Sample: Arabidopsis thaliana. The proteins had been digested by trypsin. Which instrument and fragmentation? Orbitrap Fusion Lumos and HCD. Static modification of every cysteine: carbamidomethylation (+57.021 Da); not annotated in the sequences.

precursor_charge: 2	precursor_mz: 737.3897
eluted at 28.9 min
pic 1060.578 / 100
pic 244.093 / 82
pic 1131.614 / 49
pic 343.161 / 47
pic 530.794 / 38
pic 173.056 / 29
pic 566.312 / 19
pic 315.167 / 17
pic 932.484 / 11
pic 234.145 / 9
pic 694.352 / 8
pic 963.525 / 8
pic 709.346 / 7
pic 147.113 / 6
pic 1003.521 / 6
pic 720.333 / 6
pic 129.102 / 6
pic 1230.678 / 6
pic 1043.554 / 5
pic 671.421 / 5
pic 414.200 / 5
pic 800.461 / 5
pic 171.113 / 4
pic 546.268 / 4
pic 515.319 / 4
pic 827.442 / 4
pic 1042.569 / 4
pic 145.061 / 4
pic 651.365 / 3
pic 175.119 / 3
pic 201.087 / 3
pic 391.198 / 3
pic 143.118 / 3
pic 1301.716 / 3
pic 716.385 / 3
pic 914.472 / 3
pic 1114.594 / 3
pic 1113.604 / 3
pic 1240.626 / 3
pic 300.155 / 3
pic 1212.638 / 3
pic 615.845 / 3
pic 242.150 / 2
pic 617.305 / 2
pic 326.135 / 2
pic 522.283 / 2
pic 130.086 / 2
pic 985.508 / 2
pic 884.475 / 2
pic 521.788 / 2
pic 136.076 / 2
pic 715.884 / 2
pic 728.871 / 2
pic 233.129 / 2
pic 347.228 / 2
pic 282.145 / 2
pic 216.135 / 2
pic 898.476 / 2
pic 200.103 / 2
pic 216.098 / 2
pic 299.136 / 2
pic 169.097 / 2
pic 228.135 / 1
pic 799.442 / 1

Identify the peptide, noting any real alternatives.
[Carbamyl]-EAVAPYERPALSK - very likely, 90%

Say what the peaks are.
147.113 (y1); 234.145 (y2); 347.228 (y3); 515.319 (y5); 671.421 (y6); 800.461 (y7); 963.525 (y8); 1060.578 (y9); 530.794 (y9++); 1131.614 (y10); 566.312 (y10++); 1230.678 (y11); 615.845 (y11++); 1301.716 (y12); 651.365 (y12++); 173.056 (b1); 244.093 (b2); 343.161 (b3); 414.200 (b4); 1240.626 (b11); 129.102 (y1-H2O); 130.086 (y1-NH3); 216.135 (y2-H2O); 1042.569 (y9-H2O); 1043.554 (y9-NH3); 521.788 (y9-H2O++); 522.283 (y9-NH3++); 1113.604 (y10-H2O); 1114.594 (y10-NH3); 145.061 (a1); 216.098 (a2); 315.167 (a3); 1212.638 (a11); 728.871 (parent-NH3++); 143.118 (int. AV-CO); 169.097 (int. AP); 171.113 (int. AV); 242.150 (int. AVA); 546.268 (int. PYER); 136.076 (Y immonium)